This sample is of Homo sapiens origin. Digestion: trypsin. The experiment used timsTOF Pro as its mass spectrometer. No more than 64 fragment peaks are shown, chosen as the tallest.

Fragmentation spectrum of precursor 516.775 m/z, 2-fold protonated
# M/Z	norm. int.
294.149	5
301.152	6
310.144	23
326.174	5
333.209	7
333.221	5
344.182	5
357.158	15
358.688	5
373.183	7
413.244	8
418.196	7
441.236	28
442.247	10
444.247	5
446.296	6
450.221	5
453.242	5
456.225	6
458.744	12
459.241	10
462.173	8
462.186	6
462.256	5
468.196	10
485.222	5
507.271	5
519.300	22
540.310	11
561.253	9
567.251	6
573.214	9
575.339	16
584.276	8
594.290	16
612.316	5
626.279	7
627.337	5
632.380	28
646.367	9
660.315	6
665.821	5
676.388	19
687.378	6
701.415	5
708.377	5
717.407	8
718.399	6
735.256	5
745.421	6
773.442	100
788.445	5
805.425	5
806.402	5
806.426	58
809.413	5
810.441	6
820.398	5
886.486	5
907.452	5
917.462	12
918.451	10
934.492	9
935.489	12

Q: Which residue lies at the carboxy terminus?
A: Lysine, i.e. K.

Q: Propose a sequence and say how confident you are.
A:
  MQPTELVSK [0.99]

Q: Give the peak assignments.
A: y3 (333.209), int TEL (344.182), b3 (357.158), int PTEL (441.236), y8-H2O++ (442.247), y4 (446.296), y5 (575.339), int PTELVS (627.337), y6 (676.388), y7 (773.442)

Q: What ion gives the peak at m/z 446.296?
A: mz=446.296; ion=y4; description=the last 4 residues (LVSK), charge 1+

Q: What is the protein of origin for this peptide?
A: Band 4.1-like protein 2 (EPB41L2, O43491), residues 163 to 171.

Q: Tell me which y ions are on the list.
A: y3, y4, y5, y6 and y7.

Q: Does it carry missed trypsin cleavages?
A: No, none.